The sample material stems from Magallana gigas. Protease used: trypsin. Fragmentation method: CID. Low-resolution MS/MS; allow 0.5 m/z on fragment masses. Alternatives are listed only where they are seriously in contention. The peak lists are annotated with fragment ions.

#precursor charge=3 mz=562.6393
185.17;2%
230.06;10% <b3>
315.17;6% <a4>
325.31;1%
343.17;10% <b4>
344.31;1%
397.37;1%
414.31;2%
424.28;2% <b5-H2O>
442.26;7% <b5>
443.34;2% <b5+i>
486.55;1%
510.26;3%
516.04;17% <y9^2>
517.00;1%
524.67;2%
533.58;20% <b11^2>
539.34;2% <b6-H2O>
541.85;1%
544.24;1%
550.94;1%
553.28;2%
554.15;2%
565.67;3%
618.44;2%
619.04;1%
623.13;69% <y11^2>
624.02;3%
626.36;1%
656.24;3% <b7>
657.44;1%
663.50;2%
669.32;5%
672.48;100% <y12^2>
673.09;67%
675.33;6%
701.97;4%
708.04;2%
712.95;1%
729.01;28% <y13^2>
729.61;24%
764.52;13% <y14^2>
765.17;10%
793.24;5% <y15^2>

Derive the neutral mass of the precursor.
First m/z − 1.00728, then × 3: 1684.896 Da.

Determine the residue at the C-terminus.
R = arginine.

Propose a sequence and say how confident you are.
TGAIVDVPVGREM(+15.99)LGR, 0.99

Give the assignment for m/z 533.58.
m/z 533.58 is assigned as b11^2, that is, the first 11 residues (TGAIVDVPVGR), charge 2+.

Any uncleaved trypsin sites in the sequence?
The number of missed sites is 1: after R11.